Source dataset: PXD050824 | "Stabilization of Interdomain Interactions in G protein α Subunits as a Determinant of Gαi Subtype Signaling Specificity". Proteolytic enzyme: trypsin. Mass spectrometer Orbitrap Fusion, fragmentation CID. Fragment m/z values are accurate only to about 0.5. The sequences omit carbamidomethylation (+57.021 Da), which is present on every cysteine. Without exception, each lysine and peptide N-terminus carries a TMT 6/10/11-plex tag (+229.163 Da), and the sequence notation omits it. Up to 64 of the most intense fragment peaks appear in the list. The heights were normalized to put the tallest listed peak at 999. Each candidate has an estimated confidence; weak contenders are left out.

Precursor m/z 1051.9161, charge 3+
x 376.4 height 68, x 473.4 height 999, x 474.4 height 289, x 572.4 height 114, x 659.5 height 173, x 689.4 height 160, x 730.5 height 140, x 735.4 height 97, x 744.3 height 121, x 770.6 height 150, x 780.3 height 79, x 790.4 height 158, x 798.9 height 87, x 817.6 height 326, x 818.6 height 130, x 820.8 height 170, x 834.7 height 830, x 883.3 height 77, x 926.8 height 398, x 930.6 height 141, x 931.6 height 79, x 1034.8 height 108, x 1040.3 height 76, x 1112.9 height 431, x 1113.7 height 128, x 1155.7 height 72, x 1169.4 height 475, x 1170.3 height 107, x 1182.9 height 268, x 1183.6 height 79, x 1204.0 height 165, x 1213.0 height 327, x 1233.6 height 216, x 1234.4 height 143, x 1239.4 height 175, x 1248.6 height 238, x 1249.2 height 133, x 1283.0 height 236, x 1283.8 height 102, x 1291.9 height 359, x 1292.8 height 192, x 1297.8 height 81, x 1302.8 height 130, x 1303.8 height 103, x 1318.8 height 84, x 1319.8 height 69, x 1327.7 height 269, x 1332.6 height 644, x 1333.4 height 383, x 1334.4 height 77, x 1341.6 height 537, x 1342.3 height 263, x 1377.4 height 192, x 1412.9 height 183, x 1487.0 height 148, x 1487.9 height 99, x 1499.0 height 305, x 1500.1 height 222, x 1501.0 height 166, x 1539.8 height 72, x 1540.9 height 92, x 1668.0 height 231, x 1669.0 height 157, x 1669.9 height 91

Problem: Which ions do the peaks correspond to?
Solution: 376.4 -> y1 +K | 473.4 -> y2 +P | 572.4 -> y3 +V | 659.5 -> y4 +S | 730.5 -> y5 +A | 817.6 -> y6 +S | 930.6 -> y7 +L | 1302.8 -> y10 +PFQ | 1487.0 -> y12 +PS | 744.3 -> y12(2+) | 1182.9 -> y20(2+) | 1233.6 -> y21(2+) +T | 1297.8 -> y22(2+) +E | 689.4 -> b5 | 790.4 -> b6 +T | 1539.8 -> b13 | 770.6 -> b13(2+) | 1668.0 -> b14 +Q | 834.7 -> b14(2+) | 883.3 -> b15(2+) +P | 926.8 -> b16(2+) +S | 1112.9 -> b19(2+) +PFQ | 1169.4 -> b20(2+) +L | 1213.0 -> b21(2+) +S | 1248.6 -> b22(2+) +A | 1291.9 -> b23(2+) +S | 1341.6 -> b24(2+) +V | 1239.4 -> b22-18(2+) | 1327.7 -> a11 | 474.4 -> y2 isotope | 818.6 -> y6 isotope | 931.6 -> y7 isotope | 1303.8 -> y10 isotope | 1487.9 -> y12 isotope | 1669.0 -> b14 isotope

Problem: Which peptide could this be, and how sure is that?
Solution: TASAETPRPSQLAQPSPFQLSASVPK
Match confidence: near certain, 99%

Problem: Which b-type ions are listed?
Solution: b5, b6, b13, b14, b15, b16, b19, b20, b21, b22, b23 and b24.

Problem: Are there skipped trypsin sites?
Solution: No.

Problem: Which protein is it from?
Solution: Signal-induced proliferation-associated 1-like protein 3 (SIPA1L3, O60292), residues 1418 to 1443.

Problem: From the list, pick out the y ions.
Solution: y1, y2, y3, y4, y5, y6, y7, y10, y12, y20, y21 and y22.